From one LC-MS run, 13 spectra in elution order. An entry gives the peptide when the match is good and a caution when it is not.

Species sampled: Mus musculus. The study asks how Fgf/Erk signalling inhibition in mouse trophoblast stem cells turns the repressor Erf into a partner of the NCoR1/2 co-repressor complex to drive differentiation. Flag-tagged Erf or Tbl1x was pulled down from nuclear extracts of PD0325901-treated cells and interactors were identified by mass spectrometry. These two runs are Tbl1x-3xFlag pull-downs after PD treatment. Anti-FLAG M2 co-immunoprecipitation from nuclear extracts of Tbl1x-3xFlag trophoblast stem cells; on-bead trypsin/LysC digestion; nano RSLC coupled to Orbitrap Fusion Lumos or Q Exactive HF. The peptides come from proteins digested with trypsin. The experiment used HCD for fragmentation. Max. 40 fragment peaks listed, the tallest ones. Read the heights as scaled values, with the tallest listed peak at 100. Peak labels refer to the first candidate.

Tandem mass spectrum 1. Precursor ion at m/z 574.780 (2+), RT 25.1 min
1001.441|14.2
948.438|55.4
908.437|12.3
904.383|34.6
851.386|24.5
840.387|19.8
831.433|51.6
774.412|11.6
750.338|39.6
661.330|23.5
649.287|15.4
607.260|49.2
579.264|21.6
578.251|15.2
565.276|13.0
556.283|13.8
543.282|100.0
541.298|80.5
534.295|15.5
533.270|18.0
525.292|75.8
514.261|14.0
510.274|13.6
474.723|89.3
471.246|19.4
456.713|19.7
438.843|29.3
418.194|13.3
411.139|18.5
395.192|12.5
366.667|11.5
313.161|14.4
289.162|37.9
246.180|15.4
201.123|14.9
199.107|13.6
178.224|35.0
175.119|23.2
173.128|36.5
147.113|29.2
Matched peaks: 175.119 [y1 +R] | 289.162 [y2 +N] | 578.251 [y5 +SSN[Deamidated]] | 649.287 [y6 +A] | 750.338 [y7 +T] | 851.386 [y8 +T] | 948.438 [y9 +P] | 474.723 [y9++] | 201.123 [b2 +TV] | 366.667 [y7-H2O++] | 173.128 [a2]
Rank 1: TVPTTASSN[Deamidated]NR (confidence 95%)

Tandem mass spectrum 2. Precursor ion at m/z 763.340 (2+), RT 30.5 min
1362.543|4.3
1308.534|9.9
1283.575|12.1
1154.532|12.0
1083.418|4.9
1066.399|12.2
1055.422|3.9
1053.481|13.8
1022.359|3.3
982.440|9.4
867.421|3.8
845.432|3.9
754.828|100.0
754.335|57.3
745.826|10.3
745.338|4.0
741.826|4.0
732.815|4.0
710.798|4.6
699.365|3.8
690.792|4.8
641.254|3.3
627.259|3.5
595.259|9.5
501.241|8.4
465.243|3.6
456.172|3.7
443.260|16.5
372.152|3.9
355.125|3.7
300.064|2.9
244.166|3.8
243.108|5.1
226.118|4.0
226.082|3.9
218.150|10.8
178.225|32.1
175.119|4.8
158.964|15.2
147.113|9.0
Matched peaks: 147.113 [y1 +K] | 218.150 [y2 +A] | 443.260 [y4 +PQ] | 867.421 [y8] | 982.440 [y9 +D] | 1053.481 [y10 +A] | 1154.532 [y11 +T] | 1283.575 [y12 +E] | 243.108 [b2 +QN] | 372.152 [b3 +E] | 1083.418 [b10] | 1308.534 [b12 +PQ] | 699.365 [y7-NH3] | 690.792 [y13-NH3++] | 226.082 [b2-NH3] | 355.125 [b3-NH3] | 456.172 [b4-NH3] | 641.254 [b6-H2O] | 1066.399 [b10-NH3] | 1362.543 [b13-NH3] | 1055.422 [a10] | 754.335 [prec-H2O++] | 754.828 [prec-NH3++] | 226.118 [internal PQ]
Rank 1: QNETADEATTPQAK with a sodium ion in place of a proton (+21.982 Da); the site is not settled (confidence 90%)

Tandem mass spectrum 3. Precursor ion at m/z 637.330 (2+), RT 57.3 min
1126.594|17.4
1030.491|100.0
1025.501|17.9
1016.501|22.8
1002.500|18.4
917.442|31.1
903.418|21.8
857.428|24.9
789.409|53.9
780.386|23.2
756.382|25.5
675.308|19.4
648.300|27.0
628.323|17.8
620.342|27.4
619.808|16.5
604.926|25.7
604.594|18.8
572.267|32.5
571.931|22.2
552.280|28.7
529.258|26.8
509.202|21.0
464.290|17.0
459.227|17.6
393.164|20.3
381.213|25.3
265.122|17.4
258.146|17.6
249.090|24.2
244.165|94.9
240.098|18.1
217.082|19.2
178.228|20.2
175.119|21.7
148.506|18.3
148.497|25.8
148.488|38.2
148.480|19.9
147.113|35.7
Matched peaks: 147.113 [y1 +K] | 244.165 [y2 +P] | 780.386 [y7] | 917.442 [y8 +H] | 459.227 [y8++] | 1016.501 [y9 +V] | 552.280 [y10++ +S] | 258.146 [b3 +GIS] | 1030.491 [b10] | 1002.500 [a10] | 628.323 [prec-H2O++]
Rank 1: GISVHISNAEPK with a sodium ion in place of a proton (+21.982 Da); the site is not settled (confidence 90%)

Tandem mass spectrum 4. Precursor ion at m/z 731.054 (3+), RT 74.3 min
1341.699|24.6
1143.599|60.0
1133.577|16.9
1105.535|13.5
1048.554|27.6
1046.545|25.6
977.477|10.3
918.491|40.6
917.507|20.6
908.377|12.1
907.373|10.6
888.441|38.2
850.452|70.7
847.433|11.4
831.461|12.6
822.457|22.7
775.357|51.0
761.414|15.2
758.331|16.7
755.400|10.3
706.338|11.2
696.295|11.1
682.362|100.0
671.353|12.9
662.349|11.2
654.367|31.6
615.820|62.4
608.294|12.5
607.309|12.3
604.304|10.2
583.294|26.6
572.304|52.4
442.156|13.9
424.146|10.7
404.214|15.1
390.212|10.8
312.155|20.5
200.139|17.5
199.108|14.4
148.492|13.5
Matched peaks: 761.414 [y7] | 917.507 [y9 +GV] | 1046.545 [y10 +E] | 1143.599 [y11 +P] | 572.304 [y11++] | 1341.699 [y13 +PT] | 671.353 [y13++] | 755.400 [y15++ +PA] | 583.294 [b6] | 682.362 [b7 +V] | 390.212 [b8++ +P] | 850.452 [b9 +A] | 1048.554 [b11 +PT] | 662.349 [y13-H2O++] | 654.367 [a7] | 822.457 [a9] | 199.108 [internal PT]
Rank 1: RNSGPAVPAPTPEGVQAVNTTK (confidence 90%)

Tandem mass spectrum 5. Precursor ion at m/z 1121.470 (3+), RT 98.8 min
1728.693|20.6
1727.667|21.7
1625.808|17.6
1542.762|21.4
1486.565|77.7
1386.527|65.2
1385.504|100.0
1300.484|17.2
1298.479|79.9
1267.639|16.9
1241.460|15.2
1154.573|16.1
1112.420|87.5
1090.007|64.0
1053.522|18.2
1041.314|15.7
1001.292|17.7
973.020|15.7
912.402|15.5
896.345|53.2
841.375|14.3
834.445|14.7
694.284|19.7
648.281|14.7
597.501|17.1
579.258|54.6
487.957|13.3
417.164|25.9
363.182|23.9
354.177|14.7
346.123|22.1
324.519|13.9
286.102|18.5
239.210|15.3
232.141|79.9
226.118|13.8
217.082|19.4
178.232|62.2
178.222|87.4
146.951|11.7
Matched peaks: 232.141 [y2 +GR] | 363.182 [y3 +M] | 579.258 [y5 +SE] | 694.284 [y6 +D] | 896.345 [y8 +SD] | 1112.420 [y10 +SE] | 1241.460 [y11 +E] | 1298.479 [y12 +G] | 1385.504 [y13 +S] | 1486.565 [y14 +T] | 217.082 [b2 +TD] | 346.123 [b3 +E] | 417.164 [b4 +A] | 841.375 [b9] | 912.402 [b10 +A] | 1727.667 [y17-CH4SO] | 226.118 [internal PQ] | 354.177 [internal APQG]
Rank 1: TDEAPQGAAASSSVAGAVGM[Oxidation]TTSGESESDDSEMGR with an M+1 precursor (confidence 90%)

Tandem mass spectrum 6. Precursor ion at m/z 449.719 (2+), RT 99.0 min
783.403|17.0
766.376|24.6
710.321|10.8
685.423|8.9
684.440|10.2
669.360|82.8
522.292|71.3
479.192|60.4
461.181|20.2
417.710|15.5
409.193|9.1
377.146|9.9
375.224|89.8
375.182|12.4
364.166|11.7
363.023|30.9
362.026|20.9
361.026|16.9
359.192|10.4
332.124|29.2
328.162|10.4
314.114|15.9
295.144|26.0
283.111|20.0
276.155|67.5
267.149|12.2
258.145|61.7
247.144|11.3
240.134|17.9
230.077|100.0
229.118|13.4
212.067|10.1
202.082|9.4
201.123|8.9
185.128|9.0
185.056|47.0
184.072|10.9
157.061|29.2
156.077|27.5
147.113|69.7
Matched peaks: 147.113 [y1 +K] | 276.155 [y2 +E] | 375.224 [y3 +V] | 522.292 [y4 +F] | 669.360 [y5 +F] | 783.403 [y6 +N] | 230.077 [b2 +N[Deamidated]N] | 377.146 [b3 +F] | 258.145 [y2-H2O] | 766.376 [y6-NH3] | 212.067 [b2-H2O] | 202.082 [a2] | 201.123 [internal VE-CO] | 229.118 [internal VE] | 247.144 [internal FV] | 267.149 [internal FF-CO] | 295.144 [internal FF]
Rank 1: N[Deamidated]NFFVEK (confidence 95%)

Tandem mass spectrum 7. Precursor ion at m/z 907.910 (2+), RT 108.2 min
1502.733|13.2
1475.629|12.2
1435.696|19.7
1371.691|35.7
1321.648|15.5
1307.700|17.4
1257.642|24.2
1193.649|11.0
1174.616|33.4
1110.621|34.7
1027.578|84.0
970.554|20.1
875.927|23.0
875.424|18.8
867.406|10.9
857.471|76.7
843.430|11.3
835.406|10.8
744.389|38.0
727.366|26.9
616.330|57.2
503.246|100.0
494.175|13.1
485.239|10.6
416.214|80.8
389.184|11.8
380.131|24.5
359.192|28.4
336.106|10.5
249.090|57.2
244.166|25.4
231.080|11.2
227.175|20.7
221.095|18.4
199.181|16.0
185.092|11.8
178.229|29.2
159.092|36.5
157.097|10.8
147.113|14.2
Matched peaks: 147.113 [y1 +K] | 359.192 [y3 +PD] | 416.214 [y4 +G] | 503.246 [y5 +S] | 616.330 [y6 +L] | 744.389 [y7 +Q] | 857.471 [y8 +L] | 970.554 [y9 +L] | 1027.578 [y10 +G] | 1321.648 [y12 +MM[Dioxidation]] | 1435.696 [y13 +N] | 249.090 [b2 +M[Oxidation]T] | 380.131 [b3 +M] | 494.175 [b4 +N] | 485.239 [y5-H2O] | 727.366 [y7-NH3] | 185.092 [b2-CH4SO] | 231.080 [b2-H2O] | 221.095 [a2] | 199.181 [internal LL-CO] | 227.175 [internal LL]
Rank 1: M[Oxidation]TMNMM[Dioxidation]GLLQLSGPDK (confidence 70%); or M[Oxidation]TMNM[Dioxidation]MGLLQLSGPDK (confidence 20%)

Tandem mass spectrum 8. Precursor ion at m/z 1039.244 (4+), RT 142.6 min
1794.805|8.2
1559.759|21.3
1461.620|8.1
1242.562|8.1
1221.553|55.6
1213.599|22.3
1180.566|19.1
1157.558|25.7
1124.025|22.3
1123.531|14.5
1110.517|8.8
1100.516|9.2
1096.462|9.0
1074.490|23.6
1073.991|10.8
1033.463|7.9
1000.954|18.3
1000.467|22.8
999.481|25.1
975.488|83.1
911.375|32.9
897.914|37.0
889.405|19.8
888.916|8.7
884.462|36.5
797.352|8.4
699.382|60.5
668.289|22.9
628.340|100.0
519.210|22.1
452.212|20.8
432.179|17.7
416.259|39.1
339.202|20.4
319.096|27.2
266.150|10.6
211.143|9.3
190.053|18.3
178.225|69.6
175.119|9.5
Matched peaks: 175.119 [y1 +R] | 416.259 [y3 +LQ] | 266.150 [y4++ +D] | 628.340 [y5 +P] | 699.382 [y6 +A] | 884.462 [y8 +GQ] | 999.481 [y9 +D] | 1242.562 [y11 +DQ] | 1794.805 [y17] | 897.914 [y17++] | 1100.516 [b10] | 1213.599 [b11 +I] | 1000.467 [b18++] | 1073.991 [b19++ +F] | 1123.531 [b20++ +V] | 1110.517 [y10-NH3] | 888.916 [y17-H2O++] | 889.405 [y17-NH3++] | 211.143 [internal LP] | 452.212 [internal PPAGE] | 1074.490 [b19++ iso1] | 1124.025 [b20++ iso1]
Rank 1: KDDKAEGDLQINVEDEEAFVLPPAGETDQDGQAPDLQR with an M+1 precursor (confidence 85%)

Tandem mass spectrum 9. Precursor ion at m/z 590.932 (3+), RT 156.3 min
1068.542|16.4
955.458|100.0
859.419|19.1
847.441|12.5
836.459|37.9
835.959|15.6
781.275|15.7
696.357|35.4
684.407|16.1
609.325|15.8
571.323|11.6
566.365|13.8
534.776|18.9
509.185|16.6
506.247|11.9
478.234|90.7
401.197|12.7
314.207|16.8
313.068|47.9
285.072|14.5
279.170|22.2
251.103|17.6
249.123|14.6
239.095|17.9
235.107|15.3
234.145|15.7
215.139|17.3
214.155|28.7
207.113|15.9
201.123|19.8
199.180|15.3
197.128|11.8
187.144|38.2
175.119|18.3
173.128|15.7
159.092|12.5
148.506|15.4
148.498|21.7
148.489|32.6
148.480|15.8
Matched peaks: 234.145 [y2 +SK] | 609.325 [y5 +FVE] | 696.357 [y6 +S] | 859.419 [y7 +Y] | 478.234 [y8-NH3++] | 781.275 [b6-H2O]
Rank 1: EQEFQDIYSFVESK plus a sodium ion in place of a proton (+21.982 Da), site not determined (confidence 40%)

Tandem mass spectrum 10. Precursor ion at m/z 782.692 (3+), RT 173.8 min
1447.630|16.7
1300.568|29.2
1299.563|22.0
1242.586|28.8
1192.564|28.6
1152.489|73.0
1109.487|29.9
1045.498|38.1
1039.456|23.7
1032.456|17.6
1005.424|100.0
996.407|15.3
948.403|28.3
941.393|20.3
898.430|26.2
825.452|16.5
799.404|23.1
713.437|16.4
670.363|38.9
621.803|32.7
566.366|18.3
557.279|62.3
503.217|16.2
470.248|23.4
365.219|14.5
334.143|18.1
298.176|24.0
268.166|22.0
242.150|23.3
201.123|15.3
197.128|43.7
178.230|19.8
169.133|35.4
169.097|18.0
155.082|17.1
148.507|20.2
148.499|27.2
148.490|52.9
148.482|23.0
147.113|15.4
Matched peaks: 470.248 [y4] | 557.279 [y5 +S] | 670.363 [y6 +L] | 799.404 [y7 +E] | 948.403 [y8 +C[Methylthio]] | 1005.424 [y9 +G] | 503.217 [y9++] | 1152.489 [y10 +F] | 1299.563 [y11 +F] | 197.128 [b2 +VP] | 268.166 [b3 +A] | 365.219 [b4 +P] | 898.430 [b9] | 1045.498 [b10 +F] | 1192.564 [b11 +F] | 169.133 [a2] | 169.097 [internal PA] | 201.123 [internal VT] | 298.176 [internal PVT] | 1300.568 [y11 iso1]
Rank 1: VPAPVTMDSFFFGC[Methylthio]ELSGHTR with an M+2 precursor (confidence 99%)

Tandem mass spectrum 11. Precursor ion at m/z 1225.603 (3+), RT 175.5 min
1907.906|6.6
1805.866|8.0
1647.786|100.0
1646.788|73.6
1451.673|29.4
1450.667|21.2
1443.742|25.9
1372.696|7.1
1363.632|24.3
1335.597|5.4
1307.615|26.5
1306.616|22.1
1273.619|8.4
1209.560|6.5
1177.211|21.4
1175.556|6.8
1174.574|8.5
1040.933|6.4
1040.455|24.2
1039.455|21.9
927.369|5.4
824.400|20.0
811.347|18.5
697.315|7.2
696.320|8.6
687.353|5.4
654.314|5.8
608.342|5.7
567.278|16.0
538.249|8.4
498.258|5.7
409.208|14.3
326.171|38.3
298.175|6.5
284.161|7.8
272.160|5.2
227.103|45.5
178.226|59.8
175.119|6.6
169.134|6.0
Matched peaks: 175.119 [y1 +R] | 538.249 [y4 +TIC[Methylthio]] | 696.320 [y6 +SA] | 811.347 [y7 +D] | 1039.455 [y9 +LD] | 1209.560 [y11 +GI] | 1306.616 [y12 +P] | 1363.632 [y13 +G] | 1450.667 [y14 +S] | 1646.788 [y16 +PV] | 272.160 [b3 +LAS] | 1273.619 [b14] | 1372.696 [b15 +V] | 1443.742 [b16 +A] | 284.161 [internal PVS] | 326.171 [internal PEV] | 1040.455 [y9 iso1] | 1307.615 [y12 iso1] | 1451.673 [y14 iso1] | 1647.786 [y16 iso1]
Rank 1: LASPSGSTSSGLEVVAPEVTSAPVSGPGILDDSATIC[Methylthio]R with an M+1 precursor (confidence 90%)

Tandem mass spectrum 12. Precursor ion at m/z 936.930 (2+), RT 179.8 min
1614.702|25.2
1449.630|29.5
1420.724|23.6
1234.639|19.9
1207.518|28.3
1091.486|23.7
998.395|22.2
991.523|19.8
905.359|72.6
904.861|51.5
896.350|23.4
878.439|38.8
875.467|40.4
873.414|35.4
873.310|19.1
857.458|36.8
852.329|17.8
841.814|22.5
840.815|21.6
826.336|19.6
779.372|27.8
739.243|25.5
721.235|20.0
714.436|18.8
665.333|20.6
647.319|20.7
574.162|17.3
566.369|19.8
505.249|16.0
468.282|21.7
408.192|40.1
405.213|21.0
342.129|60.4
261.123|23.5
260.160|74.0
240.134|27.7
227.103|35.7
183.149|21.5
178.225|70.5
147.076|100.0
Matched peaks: 147.076 [y1 +Q] | 260.160 [y2 +I] | 998.395 [y8] | 665.333 [b5] | 875.467 [b7 +PI] | 240.134 [b2-H2O] | 647.319 [b5-H2O] | 857.458 [b7-H2O] | 342.129 [internal PED] | 408.192 [internal PYF] | 739.243 [internal PEDC[Methylthio]TF]
Rank 1: EKPYFPIPEDC[Methylthio]TFIQ (confidence 90%)

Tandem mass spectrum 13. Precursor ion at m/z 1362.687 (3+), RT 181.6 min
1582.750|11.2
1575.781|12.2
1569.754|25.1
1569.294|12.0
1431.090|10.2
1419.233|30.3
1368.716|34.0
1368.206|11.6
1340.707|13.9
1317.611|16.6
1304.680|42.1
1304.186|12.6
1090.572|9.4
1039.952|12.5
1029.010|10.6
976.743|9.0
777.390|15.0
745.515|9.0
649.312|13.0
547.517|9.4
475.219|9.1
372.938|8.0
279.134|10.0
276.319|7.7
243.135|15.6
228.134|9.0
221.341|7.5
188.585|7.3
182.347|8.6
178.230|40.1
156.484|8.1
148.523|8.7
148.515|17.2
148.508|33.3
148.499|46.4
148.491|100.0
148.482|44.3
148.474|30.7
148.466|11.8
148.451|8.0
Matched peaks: 649.312 [y7] | 1090.572 [y11] | 1029.010 [y21++] | 1304.186 [y27++] | 1368.206 [y29++ +GA] | 1569.294 [y32++ +DWT] | 243.135 [b2 +LE] | 1304.680 [y27++ iso1] | 1368.716 [y29++ iso1]
Rank 1: LEVQSYDLDWTGAPAAVVIGGETHGVSLESLQLAESTGGK with an M+1 precursor (confidence 60%)